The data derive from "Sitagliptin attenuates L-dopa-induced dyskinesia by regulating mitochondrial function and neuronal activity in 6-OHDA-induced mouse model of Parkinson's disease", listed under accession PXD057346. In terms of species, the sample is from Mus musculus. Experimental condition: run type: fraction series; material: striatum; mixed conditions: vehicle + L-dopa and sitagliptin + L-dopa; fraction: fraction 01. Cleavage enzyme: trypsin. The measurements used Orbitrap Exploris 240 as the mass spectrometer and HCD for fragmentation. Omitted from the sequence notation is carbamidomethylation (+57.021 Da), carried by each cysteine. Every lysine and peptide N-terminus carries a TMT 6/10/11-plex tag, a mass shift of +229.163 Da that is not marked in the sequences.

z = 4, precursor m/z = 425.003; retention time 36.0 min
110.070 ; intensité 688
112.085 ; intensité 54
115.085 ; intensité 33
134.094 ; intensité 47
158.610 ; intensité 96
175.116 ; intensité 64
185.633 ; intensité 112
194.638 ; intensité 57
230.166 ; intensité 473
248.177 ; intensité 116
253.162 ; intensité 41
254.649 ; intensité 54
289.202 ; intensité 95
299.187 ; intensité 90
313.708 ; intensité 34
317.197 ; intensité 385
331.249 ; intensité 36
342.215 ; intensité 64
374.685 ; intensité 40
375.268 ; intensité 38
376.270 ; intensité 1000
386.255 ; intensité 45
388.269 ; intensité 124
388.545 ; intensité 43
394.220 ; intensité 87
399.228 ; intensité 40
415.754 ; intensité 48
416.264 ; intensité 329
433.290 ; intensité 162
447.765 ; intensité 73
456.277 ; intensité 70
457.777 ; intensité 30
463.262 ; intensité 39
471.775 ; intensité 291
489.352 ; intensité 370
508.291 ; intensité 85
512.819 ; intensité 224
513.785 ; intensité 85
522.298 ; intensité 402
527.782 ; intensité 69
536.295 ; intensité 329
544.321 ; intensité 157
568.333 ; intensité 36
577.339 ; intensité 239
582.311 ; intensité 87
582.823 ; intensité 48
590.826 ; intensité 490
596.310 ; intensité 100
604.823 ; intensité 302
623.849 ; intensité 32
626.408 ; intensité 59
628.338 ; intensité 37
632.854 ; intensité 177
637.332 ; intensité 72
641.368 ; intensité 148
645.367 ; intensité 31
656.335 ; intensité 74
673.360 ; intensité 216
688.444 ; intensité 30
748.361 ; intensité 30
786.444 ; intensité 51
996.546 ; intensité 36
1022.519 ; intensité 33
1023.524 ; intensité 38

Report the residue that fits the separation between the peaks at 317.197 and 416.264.
The spacing of 99.067 matches valine (V), whose residue mass is 99.068.

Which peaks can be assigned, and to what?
{"110.070": "imm. H", "112.085": "imm. R-NH3", "230.166": "tag ion", "289.202": "a1", "313.708": "y3(2+)", "317.197": "b1", "342.215": "y6(3+)", "376.270": "y1", "388.269": "a2", "399.228": "internal-EIR", "416.264": "b2", "447.765": "y5-NH3(2+)", "456.277": "y5(2+)", "463.262": "b6-NH3(2+)", "471.775": "b6(2+)", "489.352": "y2", "512.819": "y6(2+)", "527.782": "b7-NH3(2+)", "536.295": "b7(2+)", "544.321": "b3", "568.333": "y7-H2O(2+)", "577.339": "y7(2+)", "596.310": "b8-NH3(2+)", "604.823": "b8(2+)", "626.408": "y3", "632.854": "y8-NH3(2+)", "641.368": "y8(2+)", "645.367": "a4", "656.335": "b4-NH3", "673.360": "b4", "786.444": "b5"}

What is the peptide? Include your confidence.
{"SVQEIREHLK": "firm"}

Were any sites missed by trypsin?
After R6; 1 in total.